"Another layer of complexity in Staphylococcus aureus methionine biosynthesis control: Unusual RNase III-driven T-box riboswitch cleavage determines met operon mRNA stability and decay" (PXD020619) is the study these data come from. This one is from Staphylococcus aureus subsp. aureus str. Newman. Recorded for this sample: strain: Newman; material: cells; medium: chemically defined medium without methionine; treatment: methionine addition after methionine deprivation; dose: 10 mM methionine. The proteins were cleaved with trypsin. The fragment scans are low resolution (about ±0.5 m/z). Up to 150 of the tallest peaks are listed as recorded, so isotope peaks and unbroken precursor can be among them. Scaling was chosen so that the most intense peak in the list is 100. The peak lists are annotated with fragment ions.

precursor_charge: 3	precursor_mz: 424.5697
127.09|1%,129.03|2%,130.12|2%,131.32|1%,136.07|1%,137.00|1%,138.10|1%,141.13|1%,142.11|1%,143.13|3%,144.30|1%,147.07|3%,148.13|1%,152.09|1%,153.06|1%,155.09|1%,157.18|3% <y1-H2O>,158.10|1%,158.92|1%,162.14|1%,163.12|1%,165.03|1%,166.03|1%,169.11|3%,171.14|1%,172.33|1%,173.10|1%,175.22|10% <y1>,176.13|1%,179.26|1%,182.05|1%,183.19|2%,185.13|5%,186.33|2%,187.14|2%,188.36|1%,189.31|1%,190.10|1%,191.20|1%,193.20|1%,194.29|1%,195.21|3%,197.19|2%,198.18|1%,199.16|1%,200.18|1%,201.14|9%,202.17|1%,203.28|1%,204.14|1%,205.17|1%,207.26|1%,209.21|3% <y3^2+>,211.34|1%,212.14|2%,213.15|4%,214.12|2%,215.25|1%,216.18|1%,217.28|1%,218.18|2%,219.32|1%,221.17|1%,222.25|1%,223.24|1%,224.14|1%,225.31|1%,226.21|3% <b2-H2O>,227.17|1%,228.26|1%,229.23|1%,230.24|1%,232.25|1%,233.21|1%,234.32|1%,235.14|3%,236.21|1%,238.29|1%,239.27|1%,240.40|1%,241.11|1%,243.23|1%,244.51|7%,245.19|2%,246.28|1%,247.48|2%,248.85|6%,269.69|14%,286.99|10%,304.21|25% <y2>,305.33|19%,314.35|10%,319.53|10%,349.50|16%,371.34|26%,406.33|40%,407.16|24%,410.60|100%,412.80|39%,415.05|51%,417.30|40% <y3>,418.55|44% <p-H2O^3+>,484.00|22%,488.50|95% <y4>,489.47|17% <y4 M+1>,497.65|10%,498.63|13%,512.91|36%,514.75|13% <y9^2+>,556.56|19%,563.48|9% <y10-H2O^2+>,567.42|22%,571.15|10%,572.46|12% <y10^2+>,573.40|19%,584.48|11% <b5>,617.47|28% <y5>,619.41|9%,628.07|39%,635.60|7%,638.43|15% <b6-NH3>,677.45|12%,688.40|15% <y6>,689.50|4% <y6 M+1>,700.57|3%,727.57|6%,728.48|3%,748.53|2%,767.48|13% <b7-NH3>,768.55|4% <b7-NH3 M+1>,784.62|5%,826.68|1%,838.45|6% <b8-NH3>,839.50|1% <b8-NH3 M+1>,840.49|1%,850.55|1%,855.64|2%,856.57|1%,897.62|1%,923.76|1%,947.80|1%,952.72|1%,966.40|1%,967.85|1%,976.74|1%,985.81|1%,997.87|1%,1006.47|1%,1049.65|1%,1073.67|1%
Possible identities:
- QDKVIAEAIER, 99%
PTMs: none; Elemental formula: C54H94N16O19; Intensity explained: 34%; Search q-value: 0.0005; Protein's organism: Staphylococcus aureus; Measured neutral mass: 1270.687 Da